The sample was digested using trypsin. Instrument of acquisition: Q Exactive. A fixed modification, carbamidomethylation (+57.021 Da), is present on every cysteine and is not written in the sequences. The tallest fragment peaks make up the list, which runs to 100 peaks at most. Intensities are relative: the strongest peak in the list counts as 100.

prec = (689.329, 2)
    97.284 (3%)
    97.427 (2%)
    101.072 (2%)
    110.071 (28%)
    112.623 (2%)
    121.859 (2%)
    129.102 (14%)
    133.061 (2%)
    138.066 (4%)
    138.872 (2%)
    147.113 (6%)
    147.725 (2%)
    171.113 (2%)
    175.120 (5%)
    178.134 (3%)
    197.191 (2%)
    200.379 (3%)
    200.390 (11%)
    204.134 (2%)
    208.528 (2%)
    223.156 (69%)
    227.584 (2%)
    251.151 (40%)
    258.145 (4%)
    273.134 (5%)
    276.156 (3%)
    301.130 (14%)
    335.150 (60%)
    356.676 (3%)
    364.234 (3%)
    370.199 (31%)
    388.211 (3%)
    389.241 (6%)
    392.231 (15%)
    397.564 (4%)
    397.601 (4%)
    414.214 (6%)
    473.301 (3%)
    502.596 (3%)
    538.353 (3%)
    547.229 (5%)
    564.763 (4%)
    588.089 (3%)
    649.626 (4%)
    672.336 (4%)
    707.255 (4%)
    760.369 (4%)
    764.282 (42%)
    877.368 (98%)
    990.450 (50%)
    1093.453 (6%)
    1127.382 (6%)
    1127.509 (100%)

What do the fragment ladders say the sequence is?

The precursor sits at m/z 689.329 with charge 2+, so the neutral mass is 1376.643 Da.

y ions in order from the C-terminus, measured from water plus a proton (19.018):
y1 175.120: +156.102 = R
y2 335.150: +160.030 = C(+57.02)
y4 547.229: +212.079 = a mass that would fit D + P
y5 707.255: +160.026 = C(+57.02)
y6 764.282: +57.027 = G
y7 877.368: +113.086 = L/I
y8 990.450: +113.082 = L/I
y9 1127.509: +137.059 = H
Step from the final y ion to the whole peptide (MH+): 250.14 = a mass that would fit H + L/I

Take a proton (1.007) as the start and read the b series from the N-terminus:
b2 251.151: +250.144 = a mass that would fit H + L/I
b3 388.211: +137.060 = H

Sequence with mass gaps: [250.144]HLLGC[212.079]CR. Each L may be isoleucine.

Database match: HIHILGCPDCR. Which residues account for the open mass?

HI accounts for the 250.144 gap (calc. 250.143).
PD accounts for the 212.079 gap (calc. 212.080).
Calculated mass 1376.644 Da; observed 1376.643 Da.

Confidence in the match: 99%
Peak assignments:
ion	m/z
immonium H	110.07
int. LG	171.11
y1	175.12
a2	223.16
b2	251.15
y2	335.15
int. IHI	364.23
b3-H2O	370.20
b3	388.21
y4	547.23
y5	707.26
y6	764.28
y7	877.37
y8	990.45
y9	1127.51